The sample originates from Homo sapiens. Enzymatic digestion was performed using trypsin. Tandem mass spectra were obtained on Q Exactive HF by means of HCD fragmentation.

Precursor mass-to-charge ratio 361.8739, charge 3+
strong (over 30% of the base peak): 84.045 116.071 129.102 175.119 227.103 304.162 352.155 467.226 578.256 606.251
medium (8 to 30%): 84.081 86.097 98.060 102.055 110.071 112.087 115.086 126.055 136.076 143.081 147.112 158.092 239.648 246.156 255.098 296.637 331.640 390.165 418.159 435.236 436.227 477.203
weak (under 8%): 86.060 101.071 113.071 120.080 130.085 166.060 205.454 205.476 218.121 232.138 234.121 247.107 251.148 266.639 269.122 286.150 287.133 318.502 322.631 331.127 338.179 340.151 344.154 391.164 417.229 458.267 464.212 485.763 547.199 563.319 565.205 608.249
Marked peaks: 175.119 y1 +R, 338.179 y2 +Y, 435.236 y3 +P, 218.121 y3++, 417.229 y7++, 485.763 y8++ +H, 251.148 b2 +IH, 158.092 y1-NH3, 84.045 Q-NH3 immonium, 84.081 K-NH3 immonium, 86.097 L/I immonium, 101.071 Q immonium, 110.071 H immonium, 112.087 R-NH3 immonium, 136.076 Y immonium
Proposed sequence: IHAAQKPYR (95%)
Calculated monoisotopic mass: 1082.5985 Da
Explained intensity: 27%
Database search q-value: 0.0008
Precursor neutral mass: 1082.600 Da